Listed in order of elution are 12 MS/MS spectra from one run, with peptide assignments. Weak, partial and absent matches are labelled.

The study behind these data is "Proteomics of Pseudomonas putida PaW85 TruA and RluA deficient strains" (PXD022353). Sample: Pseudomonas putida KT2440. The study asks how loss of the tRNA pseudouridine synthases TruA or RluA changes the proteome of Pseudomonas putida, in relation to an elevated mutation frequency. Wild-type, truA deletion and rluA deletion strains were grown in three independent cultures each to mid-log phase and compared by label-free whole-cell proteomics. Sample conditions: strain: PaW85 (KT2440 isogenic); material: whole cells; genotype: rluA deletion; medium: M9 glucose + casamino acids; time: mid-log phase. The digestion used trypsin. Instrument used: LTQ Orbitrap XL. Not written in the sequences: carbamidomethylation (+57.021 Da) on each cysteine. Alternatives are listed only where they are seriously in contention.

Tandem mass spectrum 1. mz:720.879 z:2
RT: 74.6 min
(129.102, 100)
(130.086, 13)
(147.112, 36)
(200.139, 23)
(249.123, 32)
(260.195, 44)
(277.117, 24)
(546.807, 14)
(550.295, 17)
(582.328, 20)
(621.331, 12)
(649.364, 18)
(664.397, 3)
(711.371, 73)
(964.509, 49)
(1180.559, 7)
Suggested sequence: EFAKGQDKFEIK with an M+1 precursor (0.99)
Formula: C66H102N16O20
Fragment ions:
y1-H2O 129.102
p-H2O(2+) 711.371
y8 964.509
y2 260.195
y1 147.112
a2 249.123
b2 277.117
internal AK 200.139
y10(2+) 582.328
y9(2+) 546.807
y1-NH3 130.086
b10 1180.559
y5 664.397

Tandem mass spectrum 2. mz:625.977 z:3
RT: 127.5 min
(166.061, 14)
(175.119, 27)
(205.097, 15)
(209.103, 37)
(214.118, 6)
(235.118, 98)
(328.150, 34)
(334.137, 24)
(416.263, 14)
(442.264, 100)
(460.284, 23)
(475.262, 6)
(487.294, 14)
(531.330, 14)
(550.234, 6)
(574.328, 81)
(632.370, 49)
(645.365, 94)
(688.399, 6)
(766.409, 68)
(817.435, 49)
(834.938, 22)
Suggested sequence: LPGSYHGSGCTLASALAGR with an M+1 precursor (0.90)
Formula: C79H127N25O26S
Fragment ions:
y7 645.365
y6 574.328
y1 175.119
y4 416.263
y5 487.294
b11-H2O(2+) 550.234

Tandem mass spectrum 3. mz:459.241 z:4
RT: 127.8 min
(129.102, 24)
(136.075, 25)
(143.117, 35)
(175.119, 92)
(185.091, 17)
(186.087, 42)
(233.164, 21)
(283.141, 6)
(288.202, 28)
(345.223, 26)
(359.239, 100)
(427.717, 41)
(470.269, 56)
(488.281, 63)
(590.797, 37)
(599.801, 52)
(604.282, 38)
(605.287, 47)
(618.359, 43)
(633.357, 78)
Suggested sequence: LFNGRHELSSGFEALR with an M+1 precursor (0.90)
Formula: C81H125N25O24
Fragment ions:
y3 359.239
y1 175.119
y4 488.281
y4-H2O 470.269
b11(2+) 599.801
b7(2+) 427.717
b11-H2O(2+) 590.797
y2 288.202
a2 233.164

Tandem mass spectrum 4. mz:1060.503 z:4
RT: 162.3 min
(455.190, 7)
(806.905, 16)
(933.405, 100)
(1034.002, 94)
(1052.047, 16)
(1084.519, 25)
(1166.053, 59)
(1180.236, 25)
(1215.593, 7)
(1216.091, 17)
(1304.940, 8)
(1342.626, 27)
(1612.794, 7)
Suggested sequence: VLDGSDNPQEFHAVDALVYTPGNADPNKGAVIPESCNAQK with an M+1 precursor (0.30); VLDGSDN[+0.9840]PQEFHAVDALVYTPGNADPNKGAVIPESCNAQK (0.25); VLDGSDNPQ[+0.9840]EFHAVDALVYTPGNADPNKGAVIPESCNAQK (0.05); anything else (0.40)
The extra dalton could be deamidation or an isotope peak.
Fragment ions, assuming the first:
y8 933.405
y20(2+) 1034.002
y22(2+) 1166.053
y38(3+) 1342.626
y21(2+) 1084.519
y23(2+) 13C 1216.091
y15(2+) 806.905
y23(2+) 1215.593
y15 1612.794
internal DNPQ 455.190

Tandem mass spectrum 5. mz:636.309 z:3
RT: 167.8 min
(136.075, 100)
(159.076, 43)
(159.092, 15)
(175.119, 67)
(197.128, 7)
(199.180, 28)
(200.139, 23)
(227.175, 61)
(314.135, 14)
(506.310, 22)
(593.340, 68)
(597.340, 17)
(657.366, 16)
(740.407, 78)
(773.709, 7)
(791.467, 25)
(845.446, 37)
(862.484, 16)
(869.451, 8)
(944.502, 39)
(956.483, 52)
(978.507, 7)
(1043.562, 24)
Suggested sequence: YLRDDQSASEFSAFLR with an M+2 precursor (0.90)
Formula: C84H125N23O28
Fragment ions:
immonium Y 136.075
y6 740.407
y5 593.340
y1 175.119
y8 956.483
internal SA 159.076
y4 506.310
y7 869.451

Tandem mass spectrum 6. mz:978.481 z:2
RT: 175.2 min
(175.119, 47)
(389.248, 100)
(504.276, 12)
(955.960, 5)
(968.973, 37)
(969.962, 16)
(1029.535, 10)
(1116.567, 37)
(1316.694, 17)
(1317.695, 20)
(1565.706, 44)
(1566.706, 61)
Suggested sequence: STLQNSLERYEEDLTR with an M+2 precursor (0.90)
Formula: C81H132N24O32
Fragment ions:
y3 389.248
b13 13C 1566.706
y1 175.119
b13 1565.706
p-NH3(2+) 968.973
y4 504.276
b9 1029.535

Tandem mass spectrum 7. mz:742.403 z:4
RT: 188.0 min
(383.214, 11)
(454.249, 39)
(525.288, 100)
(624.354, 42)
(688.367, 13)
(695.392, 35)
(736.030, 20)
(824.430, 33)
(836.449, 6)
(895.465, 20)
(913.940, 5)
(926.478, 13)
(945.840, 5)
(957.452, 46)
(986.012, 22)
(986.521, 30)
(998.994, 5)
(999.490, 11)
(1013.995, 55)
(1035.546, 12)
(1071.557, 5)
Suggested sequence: IGLYDAFLIKENHIAASGGVAEAVAAAHR with an M+2 precursor (0.90)
Formula: C133H210N38O39
Fragment ions:
y5 525.288
y6 624.354
y4 454.249
y7 695.392
y8 824.430
b19(2+) 13C 986.521
b19(2+) 986.012
y9 895.465
b20(2+) 1035.546
y3 383.214

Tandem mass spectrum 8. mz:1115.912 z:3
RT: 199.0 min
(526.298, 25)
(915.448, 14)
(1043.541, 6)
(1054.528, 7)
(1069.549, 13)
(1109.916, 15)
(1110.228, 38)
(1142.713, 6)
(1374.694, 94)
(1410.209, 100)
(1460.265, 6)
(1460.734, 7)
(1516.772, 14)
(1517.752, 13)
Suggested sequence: ALQNVAPSQLADRNLFDFTSLKIDENATPR with an M+1 precursor (0.60); anything else (0.40)
Fragment ions:
y25(2+) 1410.209
y24(2+) 1374.694
b5 526.298
y8 915.448
y27(2+) 1516.772
y9 1043.541

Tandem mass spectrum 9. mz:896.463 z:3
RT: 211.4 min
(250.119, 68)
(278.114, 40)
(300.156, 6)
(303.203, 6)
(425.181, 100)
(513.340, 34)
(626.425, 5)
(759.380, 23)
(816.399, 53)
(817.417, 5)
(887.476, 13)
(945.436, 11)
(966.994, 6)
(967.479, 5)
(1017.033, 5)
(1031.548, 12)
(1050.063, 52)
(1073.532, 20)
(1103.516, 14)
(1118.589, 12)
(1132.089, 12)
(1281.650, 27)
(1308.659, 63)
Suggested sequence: NYFYPDLPKGYQISQMDLPIVGK with an M+1 precursor (0.90)
Formula: C126H188N28O35S
Fragment ions:
b3 425.181
a2 250.119
y19(2+) 1050.063
b2 278.114
y5 513.340
y16(2+) 887.476
y3 303.203
y6 626.425

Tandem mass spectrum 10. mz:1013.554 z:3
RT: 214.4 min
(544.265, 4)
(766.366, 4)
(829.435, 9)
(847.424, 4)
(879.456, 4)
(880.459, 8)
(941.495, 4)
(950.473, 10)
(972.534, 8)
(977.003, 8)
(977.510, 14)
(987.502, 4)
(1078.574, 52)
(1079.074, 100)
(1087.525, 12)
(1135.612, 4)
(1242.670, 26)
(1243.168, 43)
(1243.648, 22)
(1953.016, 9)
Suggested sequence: VIAAQAPAHLLPGGWLLLEHGYDQAAAVR with an M+1 precursor (0.60); anything else (0.40)
Fragment ions:
y23(2+) 13C 1243.168
y23(2+) 1242.670
y18(2+) 13C 977.510
y10 1087.525
y9 950.473
y18 1953.016
y18(2+) 977.003
y10(2+) 544.265

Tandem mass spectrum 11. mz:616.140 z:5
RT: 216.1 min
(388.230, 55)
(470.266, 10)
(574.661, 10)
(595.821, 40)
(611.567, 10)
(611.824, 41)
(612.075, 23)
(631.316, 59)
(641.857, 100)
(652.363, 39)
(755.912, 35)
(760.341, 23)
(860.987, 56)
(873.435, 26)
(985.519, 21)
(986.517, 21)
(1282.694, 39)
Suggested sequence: VKNQVMDGLLAANPIEVPKALLENEVNR with an M+2 precursor (0.90)
Formula: C134H228N38O42S
Fragment ions:
y11(2+) 641.857
y5 631.316
y15(2+) 860.987
y3 388.230
b12-H2O(2+) 611.824
y11 1282.694
y13(2+) 755.912
y7 873.435
y8 986.517
b9 985.519
b4 470.266

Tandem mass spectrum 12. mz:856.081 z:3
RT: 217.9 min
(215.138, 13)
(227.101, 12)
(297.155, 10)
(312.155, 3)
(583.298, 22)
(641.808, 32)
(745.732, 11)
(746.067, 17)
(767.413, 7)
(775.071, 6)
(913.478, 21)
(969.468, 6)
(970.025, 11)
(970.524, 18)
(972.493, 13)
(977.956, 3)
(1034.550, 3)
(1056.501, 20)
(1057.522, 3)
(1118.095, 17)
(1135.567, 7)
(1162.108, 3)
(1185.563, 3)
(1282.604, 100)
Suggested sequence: LTLNDSSLQYM[+15.9949]PESSDALGFGFR with an M+2 precursor (0.90)
Formula: C112H170N28O39S
Fragment ions:
b11 1282.604
y12(2+) 641.808
y5 583.298
y10 1056.501
b2 215.138
b9 972.493
internal PE 227.101
b10 1135.567
y7 767.413
y9 969.468
y11 1185.563